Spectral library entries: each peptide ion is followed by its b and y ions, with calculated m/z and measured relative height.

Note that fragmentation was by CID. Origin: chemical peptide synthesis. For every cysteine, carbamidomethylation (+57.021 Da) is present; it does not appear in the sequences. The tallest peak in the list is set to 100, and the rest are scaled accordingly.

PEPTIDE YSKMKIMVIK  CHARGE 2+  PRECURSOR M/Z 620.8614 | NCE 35
603.390[100] [y5]
490.306[51] [y4]
751.417[32] [b6]
638.333[27] [b5]
981.526[15] [b8]
491.267[12] [b8++]
260.197[9] [y2]
379.198[9] [b3]
1094.610[7] [b9]
376.212[4] [b6++]
539.330[4] [y9++]
862.525[4] [y7]
1077.652[4] [y9]
319.670[1] [b5++]
510.238[1] [b4]

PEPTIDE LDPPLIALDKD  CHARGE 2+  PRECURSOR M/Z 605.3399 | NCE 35
491.284[100] [y9++]
981.562[7] [y9]
561.288[2] [y5]
649.392[2] [b6]
884.509[2] [y8]
229.118[1] [b2]
720.429[1] [b7]

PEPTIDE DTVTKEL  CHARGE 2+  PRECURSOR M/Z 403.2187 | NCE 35
589.356[100] [y5]
490.287[86] [y4]
217.082[41] [b2]
674.336[24] [b6]
316.150[13] [b3]
389.239[12] [y3]
132.102[7] [y1]
417.198[7] [b4]
295.181[5] [y5++]
545.293[5] [b5]
261.145[4] [y2]
345.705[4] [y6++]

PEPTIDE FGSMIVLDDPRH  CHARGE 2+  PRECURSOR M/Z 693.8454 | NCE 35
409.231[100] [y3]
851.437[58] [y7]
752.369[42] [y6]
978.460[39] [b9]
639.284[22] [y5]
863.433[17] [b8]
1231.614[17] [b11]
635.322[15] [b6]
524.258[14] [y4]
536.254[13] [b5]
964.521[13] [y8]
748.406[10] [b7]
548.284[7] [y9++]
591.800[6] [y10++]
423.170[4] [b4]
620.311[4] [y11++]
292.129[3] [b3]
616.311[3] [b11++]
482.764[2] [y8++]
312.178[1] [y2]
426.222[1] [y7++]

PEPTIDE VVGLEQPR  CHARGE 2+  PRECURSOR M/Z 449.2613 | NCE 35
699.378[100] [y6]
199.144[24] [b2]
529.273[24] [y4]
400.230[9] [y3]
369.250[8] [b4]
272.172[6] [y2]
399.727[6] [y7++]
256.166[5] [b3]
498.292[4] [b5]
626.351[4] [b6]
642.357[4] [y5]
350.193[3] [y6++]
798.447[2] [y7]

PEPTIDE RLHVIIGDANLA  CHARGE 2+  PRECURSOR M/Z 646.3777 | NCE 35
601.854[100] [b11++]
545.312[98] [b10++]
732.488[27] [b6]
619.404[22] [b5]
506.320[10] [b4]
488.290[8] [b9++]
560.267[8] [y6]
673.352[8] [y7]
904.536[8] [b8]
786.436[7] [y8]
975.573[7] [b9]
452.772[5] [b8++]
789.509[4] [b7]
1089.616[4] [b10]
407.251[3] [b3]
270.192[2] [b2]
568.327[2] [y11++]
885.504[2] [y9]
1022.563[2] [y10]
388.219[1] [y4]
511.785[1] [y10++]

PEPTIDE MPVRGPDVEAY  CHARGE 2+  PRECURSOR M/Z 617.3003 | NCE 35
526.763[100] [b10++]
981.482[36] [b9]
491.245[34] [b9++]
852.440[25] [b8]
1052.519[16] [b10]
253.118[15] [y2]
551.780[15] [y10++]
753.371[15] [b7]
484.270[9] [b4]
453.719[8] [y8++]
182.081[7] [y1]
503.254[7] [y9++]
906.432[6] [y8]
1102.553[6] [y10]
750.330[5] [y7]
328.169[4] [b3]
426.723[4] [b8++]
481.229[4] [y4]
1005.500[4] [y9]
229.101[3] [b2]
382.161[3] [y3]
541.292[3] [b5]
377.189[2] [b7++]
693.309[2] [y6]
596.256[1] [y5]

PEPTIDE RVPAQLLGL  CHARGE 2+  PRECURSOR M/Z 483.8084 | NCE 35
418.261[100] [b8++]
389.750[47] [b7++]
778.493[33] [b7]
665.409[25] [b6]
333.208[18] [b6++]
189.123[14] [y2]
835.515[13] [b8]
552.325[9] [b5]
256.177[8] [b2]
302.207[8] [y3]
415.292[8] [y4]
711.440[8] [y7]
353.230[6] [b3]
424.267[2] [b4]
543.350[2] [y5]

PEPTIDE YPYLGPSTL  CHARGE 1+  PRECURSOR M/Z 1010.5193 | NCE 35
587.340[100] [y6]
474.256[69] [y5]
594.292[65] [b5]
847.456[52] [y8]
537.271[51] [b4]
750.403[46] [y7]
417.234[45] [y4]
879.425[37] [b8]
424.187[27] [b3]
778.377[16] [b7]
691.345[9] [b6]

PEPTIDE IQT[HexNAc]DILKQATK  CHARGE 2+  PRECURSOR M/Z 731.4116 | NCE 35
688.435[100] [y6]
801.519[58] [y7]
575.351[55] [y5]
916.546[50] [y8]
242.150[41] [b2]
447.256[40] [y4]
458.777[37] [y8++]
1220.673[30] [y9]
610.840[29] [y9++]
674.870[21] [y10++]
1315.710[20] [b10]
248.160[18] [y2]
319.198[17] [y3]
607.835[17] [b9++]
1214.663[14] [b9]
1143.626[10] [b8]
572.316[8] [b8++]
1015.567[6] [b7]
546.277[4] [b3]
658.359[4] [b10++]
887.472[4] [b6]
401.263[3] [y7++]
508.287[3] [b7++]
661.304[3] [b4]
774.388[3] [b5]

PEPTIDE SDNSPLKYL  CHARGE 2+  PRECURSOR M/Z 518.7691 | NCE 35
295.165[100] [y2]
742.373[100] [b7]
905.436[94] [b8]
633.397[82] [y5]
501.194[40] [b5]
404.141[37] [b4]
453.222[35] [b8++]
423.260[29] [y3]
614.278[21] [b6]
720.429[21] [y6]
834.472[19] [y7]
203.066[9] [b2]
417.740[8] [y7++]
475.253[5] [y8++]
536.344[5] [y4]
317.109[4] [b3]
371.690[1] [b7++]